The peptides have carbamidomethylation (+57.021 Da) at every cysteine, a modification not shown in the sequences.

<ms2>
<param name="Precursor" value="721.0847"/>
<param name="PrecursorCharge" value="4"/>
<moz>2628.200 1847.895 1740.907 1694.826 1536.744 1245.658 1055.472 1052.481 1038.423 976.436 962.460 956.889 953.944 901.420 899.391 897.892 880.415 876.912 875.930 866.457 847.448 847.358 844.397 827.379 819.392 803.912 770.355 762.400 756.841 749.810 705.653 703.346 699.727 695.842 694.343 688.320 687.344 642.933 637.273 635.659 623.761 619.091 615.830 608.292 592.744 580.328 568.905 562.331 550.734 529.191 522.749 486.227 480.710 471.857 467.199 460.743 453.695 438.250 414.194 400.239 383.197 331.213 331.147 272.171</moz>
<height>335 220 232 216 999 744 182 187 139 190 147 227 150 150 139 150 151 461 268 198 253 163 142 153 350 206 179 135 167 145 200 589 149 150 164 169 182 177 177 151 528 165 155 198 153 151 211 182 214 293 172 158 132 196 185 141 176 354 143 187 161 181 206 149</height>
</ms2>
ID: FCKDHGDVTADVMCPILEFEADRR
Reliability: 90%
Modifications: only the fixed ones; Chemical formula: C122H189N35O40S3; Mass error: +3.6 ppm; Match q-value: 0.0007; From protein: V-type proton ATPase subunit d 2 (Atp6v0d2, Q80SY3); Neutral mass: 2880.310 Da; Residues whose order the peaks leave open: F1-A10, P15-D22
Interpreted peaks: 331.213: y2, 623.761: b11(2+), 694.343: y11-H2O(2+), 703.346: y11(2+), 875.930: y14(2+), 1245.658: y10, 1536.744: y12

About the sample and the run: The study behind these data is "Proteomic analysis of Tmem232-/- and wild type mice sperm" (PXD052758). The sample was prepared from Mus musculus. Sample conditions: material: sperm from caudal epididymis; time: 8 weeks old; multiplexed genotypes: Tmem232 knockout and wild type. Enzyme: trypsin. MS used: timsTOF Pro. Fragment m/z values are singly charged equivalents where a charge could be assigned, and as recorded otherwise.